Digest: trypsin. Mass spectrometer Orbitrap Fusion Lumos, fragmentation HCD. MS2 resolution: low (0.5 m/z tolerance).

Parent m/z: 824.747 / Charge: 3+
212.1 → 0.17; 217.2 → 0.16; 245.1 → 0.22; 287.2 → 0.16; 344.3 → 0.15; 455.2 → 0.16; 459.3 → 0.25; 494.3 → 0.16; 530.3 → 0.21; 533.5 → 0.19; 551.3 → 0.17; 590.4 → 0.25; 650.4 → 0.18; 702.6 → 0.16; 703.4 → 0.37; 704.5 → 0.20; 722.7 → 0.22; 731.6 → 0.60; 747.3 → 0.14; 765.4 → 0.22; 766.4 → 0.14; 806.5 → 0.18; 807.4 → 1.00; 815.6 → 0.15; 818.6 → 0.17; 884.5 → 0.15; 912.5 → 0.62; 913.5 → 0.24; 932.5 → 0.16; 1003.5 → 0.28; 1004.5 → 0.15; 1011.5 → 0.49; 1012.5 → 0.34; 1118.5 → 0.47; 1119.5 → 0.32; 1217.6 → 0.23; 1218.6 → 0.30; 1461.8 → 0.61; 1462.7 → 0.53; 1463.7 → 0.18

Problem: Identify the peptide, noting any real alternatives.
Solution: VPNPELDFVPFVDANDIGKEEK
Conf.: 99%

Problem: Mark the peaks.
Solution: {"b8": 912.5, "y13": 1461.8, "y13^2": 731.6, "y13 13C": 1462.7, "b9": 1011.5, "y10": 1118.5, "y6": 703.4, "b9 13C": 1012.5, "y10 13C": 1119.5, "y9": 1003.5, "y5": 590.4, "b8 13C": 913.5, "y11": 1217.6, "b7": 765.4, "y6 13C": 704.5, "y4": 533.5, "b6": 650.4, "y7": 818.6, "y8": 932.5, "a8": 884.5, "y9 13C": 1004.5}